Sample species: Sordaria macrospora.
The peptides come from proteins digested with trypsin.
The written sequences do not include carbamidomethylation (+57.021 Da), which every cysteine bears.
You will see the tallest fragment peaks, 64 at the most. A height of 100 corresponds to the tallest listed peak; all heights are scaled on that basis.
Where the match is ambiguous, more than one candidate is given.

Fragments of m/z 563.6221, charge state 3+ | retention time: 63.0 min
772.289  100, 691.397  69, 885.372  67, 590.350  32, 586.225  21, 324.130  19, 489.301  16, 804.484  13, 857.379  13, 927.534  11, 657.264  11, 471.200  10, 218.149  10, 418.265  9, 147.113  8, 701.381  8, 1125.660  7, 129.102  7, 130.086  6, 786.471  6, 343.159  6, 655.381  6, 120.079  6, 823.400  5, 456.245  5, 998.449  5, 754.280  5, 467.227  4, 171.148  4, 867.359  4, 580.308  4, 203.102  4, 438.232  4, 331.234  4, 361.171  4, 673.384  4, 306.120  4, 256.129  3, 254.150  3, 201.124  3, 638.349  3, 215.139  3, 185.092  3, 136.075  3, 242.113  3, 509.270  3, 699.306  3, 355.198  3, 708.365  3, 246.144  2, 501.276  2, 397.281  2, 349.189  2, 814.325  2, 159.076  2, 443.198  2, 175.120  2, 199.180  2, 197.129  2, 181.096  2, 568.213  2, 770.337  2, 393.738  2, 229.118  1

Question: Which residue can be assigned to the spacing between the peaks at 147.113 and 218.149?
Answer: The gap equals 71.036 and corresponds to alanine (A), which has a residue mass of 71.037.

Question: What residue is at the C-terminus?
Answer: K, that is, lysine.

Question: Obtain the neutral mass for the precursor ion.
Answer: Using (m/z − 1.00728) × 3, the mass is 1687.844 Da.

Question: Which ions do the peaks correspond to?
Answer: b_7 = 772.289, y_7 = 691.397, b_8 = 885.372, y_6 = 590.350, b_5 = 586.225, b_3 = 324.130, y_5 = 489.301, y_8 = 804.484, a_8 = 857.379, b_6 = 657.264, b_4 = 471.200, y_2 = 218.149, y_4 = 418.265, y_1 = 147.113, y_1-18 = 129.102, y_1-17 = 130.086, y_8-18 = 786.471, F immonium = 120.079, b_9 = 998.449, b_7-18 = 754.280, b_8-18 = 867.359, internal TT = 203.102, y_3 = 331.234, internal TTAS = 361.171, y_7-18 = 673.384, b_3-18 = 306.120, y_2-17 = 201.124, internal LT = 215.139, internal TT-18 = 185.092, a_2 = 159.076, internal LT-18 = 197.129, b_5-18 = 568.213, y_8-18^2 = 393.738, internal DL = 229.118

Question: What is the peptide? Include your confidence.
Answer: DAHFDADLLTTASIAK
Certainty: 99%
Close rivals: n/a

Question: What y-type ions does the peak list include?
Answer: y1, y2, y3, y4, y5, y6, y7 and y8.

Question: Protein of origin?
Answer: RCC1-like domain-containing protein (SMACR_01903, A0A8S8ZT45), residues 28 to 43.

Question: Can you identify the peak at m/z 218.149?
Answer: m/z: 218.149 | Ion: y_2 | Description: the last 2 residues (AK), charge 1+

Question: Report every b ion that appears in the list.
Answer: b3, b4, b5, b6, b7, b8 and b9.